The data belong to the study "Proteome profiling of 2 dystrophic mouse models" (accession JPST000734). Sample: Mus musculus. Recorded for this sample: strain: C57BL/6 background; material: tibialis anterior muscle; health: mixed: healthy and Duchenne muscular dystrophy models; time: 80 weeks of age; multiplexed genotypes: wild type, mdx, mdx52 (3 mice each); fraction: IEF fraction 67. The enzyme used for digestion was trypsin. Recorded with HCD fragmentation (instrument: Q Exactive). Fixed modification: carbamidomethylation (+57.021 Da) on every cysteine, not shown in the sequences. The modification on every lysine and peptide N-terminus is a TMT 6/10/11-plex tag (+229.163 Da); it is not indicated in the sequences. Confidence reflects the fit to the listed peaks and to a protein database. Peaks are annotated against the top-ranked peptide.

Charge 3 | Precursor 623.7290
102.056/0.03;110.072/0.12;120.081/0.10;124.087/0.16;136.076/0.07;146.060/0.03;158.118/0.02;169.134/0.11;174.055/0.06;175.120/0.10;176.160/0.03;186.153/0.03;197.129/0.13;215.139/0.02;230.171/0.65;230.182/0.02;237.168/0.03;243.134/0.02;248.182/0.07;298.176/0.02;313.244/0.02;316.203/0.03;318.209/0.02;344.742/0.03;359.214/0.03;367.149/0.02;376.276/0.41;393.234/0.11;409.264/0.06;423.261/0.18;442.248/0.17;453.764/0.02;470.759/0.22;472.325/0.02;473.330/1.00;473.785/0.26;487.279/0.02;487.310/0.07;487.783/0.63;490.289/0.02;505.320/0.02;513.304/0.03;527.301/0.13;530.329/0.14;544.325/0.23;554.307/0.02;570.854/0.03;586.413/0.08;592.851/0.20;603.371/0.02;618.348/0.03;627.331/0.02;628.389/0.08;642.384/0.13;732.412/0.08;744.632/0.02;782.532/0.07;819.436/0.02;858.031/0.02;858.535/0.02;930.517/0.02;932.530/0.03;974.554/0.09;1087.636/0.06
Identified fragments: [(376.276, "y1"), (473.330, "y2"), (237.168, "y2(2+)"), (586.413, "y3"), (782.532, "y5"), (359.214, "b1"), (423.261, "b3(2+)"), (974.554, "b4"), (487.783, "b4(2+)"), (1087.636, "b5"), (544.325, "b5(2+)"), (592.851, "b6(2+)"), (642.384, "b7(2+)"), (169.134, "internal PV-28"), (197.129, "internal PV"), (215.139, "internal EL-28"), (243.134, "internal EL"), (487.310, "internal KE"), (102.056, "Imm-E"), (230.171, "intact tag")]
Peptide call: EKEELPVIPK [99%]
Chemical formula: C78[13C]12H152N15[15N]3O23 | Share of listed intensity explained: 61% | Bond coverage: 8 of 9 | Protein match: Coiled-coil domain-containing protein 86 (Ccdc86, Q9JJ89) | Observed mass: 1868.165 Da | Order not fixed by the main ion series: K2-E3